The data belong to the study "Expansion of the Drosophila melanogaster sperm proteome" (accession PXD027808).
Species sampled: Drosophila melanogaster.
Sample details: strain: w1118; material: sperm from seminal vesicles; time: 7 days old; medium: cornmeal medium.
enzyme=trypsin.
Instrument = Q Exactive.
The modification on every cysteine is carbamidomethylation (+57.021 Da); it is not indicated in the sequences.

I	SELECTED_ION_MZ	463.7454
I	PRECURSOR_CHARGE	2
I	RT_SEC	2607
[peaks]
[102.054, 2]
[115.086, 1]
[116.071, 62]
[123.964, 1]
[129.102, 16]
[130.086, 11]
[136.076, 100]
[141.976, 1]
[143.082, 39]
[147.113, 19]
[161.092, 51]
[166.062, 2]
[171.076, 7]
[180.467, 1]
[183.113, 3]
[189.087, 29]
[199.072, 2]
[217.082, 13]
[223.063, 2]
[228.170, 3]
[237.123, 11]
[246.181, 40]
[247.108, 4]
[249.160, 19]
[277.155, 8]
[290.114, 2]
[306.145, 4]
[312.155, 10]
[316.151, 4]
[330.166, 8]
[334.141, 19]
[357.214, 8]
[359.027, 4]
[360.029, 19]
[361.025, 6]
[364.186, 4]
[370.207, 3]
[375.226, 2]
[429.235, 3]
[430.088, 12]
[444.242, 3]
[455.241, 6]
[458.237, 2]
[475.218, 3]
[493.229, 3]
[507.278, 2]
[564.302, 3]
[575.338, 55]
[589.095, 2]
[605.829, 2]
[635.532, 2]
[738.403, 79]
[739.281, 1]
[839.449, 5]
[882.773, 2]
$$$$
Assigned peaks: immonium E at 102.054, y1-H2O at 129.102, y1-NH3 at 130.086, immonium Y at 136.076, y1 at 147.113, a2 at 161.092, b2-H2O at 171.076, b2 at 189.087, SE-H2O internal at 199.072, SE internal at 217.082, y2-H2O at 228.170, y2 at 246.181, YL-CO internal at 249.160, YL internal at 277.155, LSE-H2O internal at 312.155, SEV internal at 316.151, LSE internal at 330.166, b3-H2O at 334.141, y3-H2O at 357.214, YLS internal at 364.186, y3 at 375.226, LSEV internal at 429.235, y4-H2O at 444.242, YLSE internal at 493.229, y5 at 575.338, y6 at 738.403, y7 at 839.449
Candidates:
  STYLSEVK (firm)
PTMs: none
Theoretical neutral mass: 925.4757 Da
Precursor mass error: +0.6 ppm
Share of listed intensity explained: 72%
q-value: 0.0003
Taxon: Drosophila melanogaster
Order not fixed by the main ion series: L4-S5